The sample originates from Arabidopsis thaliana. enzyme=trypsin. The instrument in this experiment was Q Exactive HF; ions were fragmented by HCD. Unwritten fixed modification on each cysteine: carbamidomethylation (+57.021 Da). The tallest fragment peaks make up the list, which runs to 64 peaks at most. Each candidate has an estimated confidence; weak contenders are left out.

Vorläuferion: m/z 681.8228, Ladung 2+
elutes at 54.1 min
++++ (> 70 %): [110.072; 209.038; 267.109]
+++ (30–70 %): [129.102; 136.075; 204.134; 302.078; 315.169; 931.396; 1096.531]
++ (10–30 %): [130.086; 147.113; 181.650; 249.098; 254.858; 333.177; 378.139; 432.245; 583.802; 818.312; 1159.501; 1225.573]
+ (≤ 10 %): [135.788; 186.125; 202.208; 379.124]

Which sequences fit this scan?
HEEYGAMLVEGK
Est. probability: 99%

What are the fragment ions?
- imm H, 110.072
- y1-H2O, 129.102
- y1-NH3, 130.086
- imm Y, 136.075
- y1, 147.113
- y2-H2O, 186.125
- y2, 204.134
- b2-H2O, 249.098
- b2, 267.109
- y3-H2O, 315.169
- y3, 333.177
- b3-H2O, 378.139
- y4, 432.245
- b7, 818.312
- b8, 931.396
- y10, 1096.531
- b10, 1159.501
- y11, 1225.573